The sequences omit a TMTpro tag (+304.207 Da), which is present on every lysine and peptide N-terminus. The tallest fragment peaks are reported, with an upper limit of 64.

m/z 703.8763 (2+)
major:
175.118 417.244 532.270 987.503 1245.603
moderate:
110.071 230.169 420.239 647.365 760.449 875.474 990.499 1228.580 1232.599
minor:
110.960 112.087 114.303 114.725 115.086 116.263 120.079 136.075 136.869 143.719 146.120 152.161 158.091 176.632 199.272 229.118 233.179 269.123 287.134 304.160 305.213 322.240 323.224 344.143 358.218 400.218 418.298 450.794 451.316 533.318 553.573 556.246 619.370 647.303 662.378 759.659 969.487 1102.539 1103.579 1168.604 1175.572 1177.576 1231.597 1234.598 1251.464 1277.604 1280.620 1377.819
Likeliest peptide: DNLIDDLQ[Deamidated]R (99%)
Chemical formula: C53[13C]7H100N14[15N]2O22
Error: +0.5 ppm
Intensity explained: 60%
Bonds covered: 7 of 8
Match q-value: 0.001
Source protein: Desmin (Des, P31001)
Organism: Mus musculus
Order not shown by the fragments: N2-L3
Matched peaks: 112.09 -> imm R-NH3 | 158.09 -> y1-NH3 | 175.12 -> y1 | 229.12 -> internal ID | 287.13 -> y2-NH3 | 304.16 -> y2 | 305.21 -> whole tag | 344.14 -> internal IDD | 400.22 -> y3-NH3 | 417.24 -> y3 | 420.24 -> b1 | 532.27 -> y4 | 619.37 -> a3 | 647.37 -> b3 | 760.45 -> b4 | 875.47 -> b5 | 969.49 -> y8-H2O | 987.50 -> y8 | 990.50 -> b6 | 1103.58 -> b7

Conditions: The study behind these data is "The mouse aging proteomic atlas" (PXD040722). organism=Mus musculus. Sample details: strain: C57BL/6J; genotype: wild type; mixed in run: ages 6, 15, 24 and 30 months. Peptides were generated by digestion with trypsin. The experiment used Orbitrap Fusion Lumos as its mass spectrometer.